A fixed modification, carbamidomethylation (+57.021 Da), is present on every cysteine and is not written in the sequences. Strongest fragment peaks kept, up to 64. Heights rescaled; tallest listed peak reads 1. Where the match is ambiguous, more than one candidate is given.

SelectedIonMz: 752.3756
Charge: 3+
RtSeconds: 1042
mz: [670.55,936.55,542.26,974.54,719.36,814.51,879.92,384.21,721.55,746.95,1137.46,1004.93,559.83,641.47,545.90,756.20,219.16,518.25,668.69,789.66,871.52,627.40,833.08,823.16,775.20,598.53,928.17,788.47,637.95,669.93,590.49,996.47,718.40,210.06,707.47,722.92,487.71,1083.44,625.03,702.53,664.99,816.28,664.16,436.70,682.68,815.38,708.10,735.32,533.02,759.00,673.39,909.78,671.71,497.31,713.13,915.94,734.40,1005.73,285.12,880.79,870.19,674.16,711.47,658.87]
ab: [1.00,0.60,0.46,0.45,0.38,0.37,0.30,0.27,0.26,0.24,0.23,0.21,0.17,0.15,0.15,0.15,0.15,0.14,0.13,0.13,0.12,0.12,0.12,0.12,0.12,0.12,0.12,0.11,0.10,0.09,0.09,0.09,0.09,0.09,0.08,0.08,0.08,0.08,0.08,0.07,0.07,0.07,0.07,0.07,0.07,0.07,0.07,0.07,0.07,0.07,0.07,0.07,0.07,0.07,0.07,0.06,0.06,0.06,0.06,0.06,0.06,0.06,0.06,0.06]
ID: VFHLNKNQHYCPTVNVER
Confidence: very strong
Other candidates: none found
Bonds covered: 11 of 17; From protein: Large ribosomal subunit protein uL15 (rpl-27a, Q9BKU5); Protein positions: 60-77; Species: Caenorhabditis elegans; Observed mass: 2254.105 Da
Matched peaks: 670.55 (y16^3) | 936.55 (y15^2) | 974.54 (y8) | 719.36 (y17^3) | 814.51 (y7) | 879.92 (y14^2) | 384.21 (b3) | 721.55 (b11^2) | 1137.46 (y9) | 1004.93 (y16^2) | 559.83 (b9^2) | 641.47 (b10^2) | 219.16 (a2) | 823.16 (y13^2) | 637.95 (y10^2) | 815.38 (y7 13C) | 759.00 (y12^2) | 497.31 (b4) | 870.19 (b14^2) | 711.47 (a6)

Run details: Source organism: Caenorhabditis elegans. The study profiles the amyloid proteome of Caenorhabditis elegans, comparing wild-type (N2) worms with an mstr strain. Amyloids were enriched from young adult worms and analysed by bottom-up proteomics. Sample conditions: strain: N2; genotype: wild type; material: whole worms; time: young adult; extract: amyloid enrichment (water-recovered, NaCl-precipitated insoluble fraction). Digested with trypsin. Instrument and fragmentation method: Orbitrap Fusion Lumos, HCD. Fragment m/z values are accurate only to about 0.5.